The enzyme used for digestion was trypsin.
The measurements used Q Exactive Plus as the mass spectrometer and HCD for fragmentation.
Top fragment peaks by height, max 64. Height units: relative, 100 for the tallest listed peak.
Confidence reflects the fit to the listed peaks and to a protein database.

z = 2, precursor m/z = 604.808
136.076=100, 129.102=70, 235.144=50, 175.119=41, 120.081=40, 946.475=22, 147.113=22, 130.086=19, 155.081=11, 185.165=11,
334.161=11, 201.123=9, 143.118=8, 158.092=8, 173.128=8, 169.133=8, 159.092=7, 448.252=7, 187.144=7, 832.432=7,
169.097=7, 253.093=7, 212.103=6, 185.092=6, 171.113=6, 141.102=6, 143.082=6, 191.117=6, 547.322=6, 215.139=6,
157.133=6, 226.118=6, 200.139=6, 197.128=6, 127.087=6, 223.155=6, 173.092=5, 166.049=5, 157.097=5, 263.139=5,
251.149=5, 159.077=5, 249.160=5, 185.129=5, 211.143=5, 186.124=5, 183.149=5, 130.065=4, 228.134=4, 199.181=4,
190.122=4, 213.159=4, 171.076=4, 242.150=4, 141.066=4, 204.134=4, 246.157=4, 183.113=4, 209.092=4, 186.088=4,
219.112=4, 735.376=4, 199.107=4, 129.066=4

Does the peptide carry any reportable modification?
Negative.

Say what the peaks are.
- 175.119: y1+ +R
- 246.157: y2+ +A
- 448.252: y4+ +TT
- 547.322: y5+ +V
- 735.376: y7+ +GM
- 832.432: y8+ +P
- 946.475: y10+ +GG
- 263.139: b2+ +YV
- 158.092: y1-NH3+
- 235.144: a2+
- 212.103: int GGP
- 136.076: Imm-Y

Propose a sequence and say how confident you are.
- YVGGPGMVTTAR, probability 0.99

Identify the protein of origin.
Ribulose bisphosphate carboxylase (E4Q23_04245, A0ABX1TS07, Candidatus Accumulibacter), residues 265 to 276; the same sequence is also encoded elsewhere (other genes: 1).